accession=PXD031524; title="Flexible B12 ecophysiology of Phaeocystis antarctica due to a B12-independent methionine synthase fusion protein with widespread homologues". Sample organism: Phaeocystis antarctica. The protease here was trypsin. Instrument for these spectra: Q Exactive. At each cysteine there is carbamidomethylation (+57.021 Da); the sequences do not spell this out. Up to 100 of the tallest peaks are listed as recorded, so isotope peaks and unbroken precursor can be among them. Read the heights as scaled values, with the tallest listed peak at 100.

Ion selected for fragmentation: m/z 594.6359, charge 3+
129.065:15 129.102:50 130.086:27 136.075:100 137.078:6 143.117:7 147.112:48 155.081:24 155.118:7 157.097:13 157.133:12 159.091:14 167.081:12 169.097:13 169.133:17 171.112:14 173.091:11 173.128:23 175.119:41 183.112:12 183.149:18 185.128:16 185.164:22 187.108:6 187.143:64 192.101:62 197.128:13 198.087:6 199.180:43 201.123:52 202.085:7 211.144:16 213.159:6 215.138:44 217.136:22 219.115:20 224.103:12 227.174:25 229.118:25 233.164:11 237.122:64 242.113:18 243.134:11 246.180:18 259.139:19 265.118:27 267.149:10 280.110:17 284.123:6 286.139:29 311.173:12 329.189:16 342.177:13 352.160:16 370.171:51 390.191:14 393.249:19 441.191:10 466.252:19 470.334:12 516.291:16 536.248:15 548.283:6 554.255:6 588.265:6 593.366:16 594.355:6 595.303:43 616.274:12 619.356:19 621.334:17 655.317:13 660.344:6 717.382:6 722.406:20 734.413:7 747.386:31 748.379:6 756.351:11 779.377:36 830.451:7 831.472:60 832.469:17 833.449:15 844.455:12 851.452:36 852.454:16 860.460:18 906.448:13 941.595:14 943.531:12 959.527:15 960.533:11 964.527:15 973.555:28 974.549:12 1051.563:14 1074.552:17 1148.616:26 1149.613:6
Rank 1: YTPGSQPSIEESLFVK (99%)
Mods: none | Calculated monoisotopic mass: 1780.8883 Da | Precursor mass error: -1.4 ppm | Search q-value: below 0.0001 | Protein: Fructose-bisphosphate aldolase (PANT1444_LOCUS15377, A0A7S0EZV7) | Protein positions: 347-362 | Observed mass: 1780.886 Da | Order not fixed by the main ion series: Y1-T2, P3-Q6, E11-L13
Peak identities: [(129.102, "y1-H2O"), (130.086, "y1-NH3"), (136.075, "imm Y"), (137.078, "imm Y M+1"), (147.112, "y1"), (197.128, "y3++"), (224.103, "internal-PGS-H2O"), (237.122, "a2"), (242.113, "internal-PGS"), (246.180, "y2"), (265.118, "b2"), (370.171, "internal-PGSQ"), (393.249, "y3"), (554.255, "internal-PGSQPS"), (616.274, "b6-H2O"), (722.406, "y6"), (851.452, "y7"), (852.454, "y7 M+1"), (964.527, "y8"), (1051.563, "y9"), (1148.616, "y10"), (1149.613, "y10 M+1")]